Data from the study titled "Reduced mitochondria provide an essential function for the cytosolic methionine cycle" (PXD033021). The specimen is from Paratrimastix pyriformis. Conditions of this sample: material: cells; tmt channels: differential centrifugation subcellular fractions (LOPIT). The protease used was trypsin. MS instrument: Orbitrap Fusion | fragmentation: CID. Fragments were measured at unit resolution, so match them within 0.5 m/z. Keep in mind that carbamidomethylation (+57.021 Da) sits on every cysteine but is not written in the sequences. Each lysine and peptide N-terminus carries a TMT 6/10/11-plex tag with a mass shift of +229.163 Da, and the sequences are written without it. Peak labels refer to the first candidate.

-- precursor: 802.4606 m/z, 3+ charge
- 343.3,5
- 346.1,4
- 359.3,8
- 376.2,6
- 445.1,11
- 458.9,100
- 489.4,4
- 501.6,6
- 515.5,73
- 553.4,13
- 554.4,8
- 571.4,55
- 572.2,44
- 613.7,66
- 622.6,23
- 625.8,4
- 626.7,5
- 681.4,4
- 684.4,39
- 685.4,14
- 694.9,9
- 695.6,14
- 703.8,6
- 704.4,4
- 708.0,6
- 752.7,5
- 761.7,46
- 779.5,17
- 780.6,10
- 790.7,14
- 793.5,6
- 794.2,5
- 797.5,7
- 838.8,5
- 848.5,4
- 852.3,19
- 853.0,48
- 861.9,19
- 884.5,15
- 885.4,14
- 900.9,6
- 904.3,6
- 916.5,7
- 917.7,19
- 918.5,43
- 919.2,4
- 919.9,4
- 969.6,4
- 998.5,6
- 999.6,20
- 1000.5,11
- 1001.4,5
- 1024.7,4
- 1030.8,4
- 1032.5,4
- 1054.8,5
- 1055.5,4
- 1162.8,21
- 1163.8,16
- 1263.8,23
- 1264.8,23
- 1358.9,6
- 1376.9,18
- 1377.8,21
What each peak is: 359.3 = y3 +IAR, 571.4 = y5 +PD, 684.4 = y6 +L, 797.5 = y7 +I, 884.5 = y8 +S, 999.6 = y9 +D, 1162.8 = y10 +Y, 1263.8 = y11 +T, 1376.9 = y12 +I, 1032.5 = y18++, 343.3 = b1 +L, 553.4 = b3 +PL, 779.5 = b5 +PE, 916.5 = b6 +H, 458.9 = b6++, 515.5 = b7++ +I, 622.6 = b9++ +IT, 761.7 = b11++ +YD, 861.9 = b13++ +SI, 918.5 = b14++ +L, 1358.9 = y12-H2O, 613.7 = b9-H2O++, 694.9 = b10-H2O++, 685.4 = y6 iso1, 780.6 = b5 iso1, 1000.5 = y9 iso1, 1163.8 = y10 iso1
Likeliest peptide: LPLPEHIITYDSILPDIAR
Assignment confidence: 99%
Other possibilities: none in contention
Modifications: only the fixed ones
Elemental formula: C109[13C]4H182N25[15N]O31
Theoretical neutral mass: 2404.3569 Da
Explained intensity: 65%
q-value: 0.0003
From protein: Mannosyltransferase (PAPYR_2162, A0ABQ8UU14)
Protein positions: 525-543
Taxon: Paratrimastix pyriformis
Residues whose order the peaks leave open: P2-L3, P4-E5, P15-D16, I17-R19